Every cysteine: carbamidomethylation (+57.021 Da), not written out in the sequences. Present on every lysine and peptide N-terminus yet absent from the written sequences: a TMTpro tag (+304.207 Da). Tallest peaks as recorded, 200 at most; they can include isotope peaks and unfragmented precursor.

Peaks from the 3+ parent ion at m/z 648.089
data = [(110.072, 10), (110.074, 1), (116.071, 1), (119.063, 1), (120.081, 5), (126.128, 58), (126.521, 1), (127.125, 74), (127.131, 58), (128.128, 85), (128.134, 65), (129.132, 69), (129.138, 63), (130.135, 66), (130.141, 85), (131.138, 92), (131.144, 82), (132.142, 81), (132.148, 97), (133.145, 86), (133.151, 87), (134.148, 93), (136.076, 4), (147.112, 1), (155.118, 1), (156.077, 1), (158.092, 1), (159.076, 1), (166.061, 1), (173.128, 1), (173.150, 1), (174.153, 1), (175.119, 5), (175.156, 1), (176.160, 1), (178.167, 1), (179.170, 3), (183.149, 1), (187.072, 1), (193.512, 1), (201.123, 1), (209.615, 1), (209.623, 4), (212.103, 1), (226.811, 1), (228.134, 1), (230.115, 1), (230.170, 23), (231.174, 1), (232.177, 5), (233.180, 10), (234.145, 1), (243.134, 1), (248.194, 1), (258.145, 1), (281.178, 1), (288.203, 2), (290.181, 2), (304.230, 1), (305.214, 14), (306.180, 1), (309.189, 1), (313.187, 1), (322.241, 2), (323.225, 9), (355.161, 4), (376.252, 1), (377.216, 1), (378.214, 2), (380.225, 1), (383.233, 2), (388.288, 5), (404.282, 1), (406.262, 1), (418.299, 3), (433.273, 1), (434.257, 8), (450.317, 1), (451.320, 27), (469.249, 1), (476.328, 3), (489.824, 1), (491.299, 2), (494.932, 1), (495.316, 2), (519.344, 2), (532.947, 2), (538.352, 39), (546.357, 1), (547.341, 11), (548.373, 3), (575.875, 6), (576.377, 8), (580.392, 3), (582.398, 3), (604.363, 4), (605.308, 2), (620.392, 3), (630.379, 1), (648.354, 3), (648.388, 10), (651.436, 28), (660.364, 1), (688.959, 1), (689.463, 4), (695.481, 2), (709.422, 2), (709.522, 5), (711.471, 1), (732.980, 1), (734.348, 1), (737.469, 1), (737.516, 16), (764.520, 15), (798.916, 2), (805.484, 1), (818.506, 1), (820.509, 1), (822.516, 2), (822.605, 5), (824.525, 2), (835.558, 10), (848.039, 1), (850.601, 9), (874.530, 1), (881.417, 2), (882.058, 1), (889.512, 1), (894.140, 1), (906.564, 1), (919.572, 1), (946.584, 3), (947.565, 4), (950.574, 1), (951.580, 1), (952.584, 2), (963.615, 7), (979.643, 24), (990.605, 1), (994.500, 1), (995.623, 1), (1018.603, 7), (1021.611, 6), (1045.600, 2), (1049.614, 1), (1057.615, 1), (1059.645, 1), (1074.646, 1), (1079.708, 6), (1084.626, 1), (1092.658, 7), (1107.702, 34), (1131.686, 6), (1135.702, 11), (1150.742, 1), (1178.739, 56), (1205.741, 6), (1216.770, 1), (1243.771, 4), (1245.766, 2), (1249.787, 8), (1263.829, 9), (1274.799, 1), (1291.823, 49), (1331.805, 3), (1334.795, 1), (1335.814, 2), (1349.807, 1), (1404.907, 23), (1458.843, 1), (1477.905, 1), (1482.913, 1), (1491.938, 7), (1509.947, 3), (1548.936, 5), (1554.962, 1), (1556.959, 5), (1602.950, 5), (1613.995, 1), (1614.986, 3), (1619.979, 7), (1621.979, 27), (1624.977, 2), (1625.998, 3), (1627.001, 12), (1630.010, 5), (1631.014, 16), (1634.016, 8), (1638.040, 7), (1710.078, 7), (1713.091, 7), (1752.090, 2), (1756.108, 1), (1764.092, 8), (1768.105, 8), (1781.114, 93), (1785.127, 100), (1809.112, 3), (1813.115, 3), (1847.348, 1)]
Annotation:
- y_1, 451.320
- y_2, 538.352
- y_3, 651.436
- y_4, 764.520
- y_5, 835.558
- y_6, 963.615
- y_7, 1092.658
- y_8, 1205.741
- b_1, 737.516
- b_2, 850.601
- b_3, 979.643
- b_4, 1107.702
- b_5, 1178.739
- b_6, 1291.823
- b_7, 1404.907
- b_8, 1491.938
- y_6-17, 946.584
- y_7-18, 1074.646
- b_6-17, 1274.799
- b_8-18(2+), 737.469
- a_1, 709.522
- a_2, 822.605
- a_4, 1079.708
- a_5, 1150.742
- a_6, 1263.829
- QAL internal, 313.187
- whole tag, 305.214
- tag reporter, 126.128
- tag reporter, 127.125
- tag reporter, 127.131
- tag reporter, 128.128
- tag reporter, 128.134
- tag reporter, 129.132
- tag reporter, 129.138
- tag reporter, 130.135
- tag reporter, 130.141
- tag reporter, 131.138
- tag reporter, 131.144
- tag reporter, 132.142
- tag reporter, 132.148
- tag reporter, 133.145
- tag reporter, 133.151
- tag reporter, 134.148
What it could be:
1. KIEQALLSK (0.99)
Bonds covered: 8 of 8 | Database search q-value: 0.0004 | Protein: RNA polymerase II-associated protein 3 (RPAP3, A0A9F2WJL9) | Position in protein: 239-247

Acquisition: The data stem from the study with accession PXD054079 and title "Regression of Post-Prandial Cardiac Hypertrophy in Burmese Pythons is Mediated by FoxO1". Sample organism: Python bivittatus. Sample conditions: material: heart ventricle tissue; mixed: pooled feeding timepoints (TMT multiplex). The proteins were cleaved with trypsin. Tandem mass spectra were obtained on Q Exactive HF-X. The software merged each recognised isotope cluster into one peak at charge 1.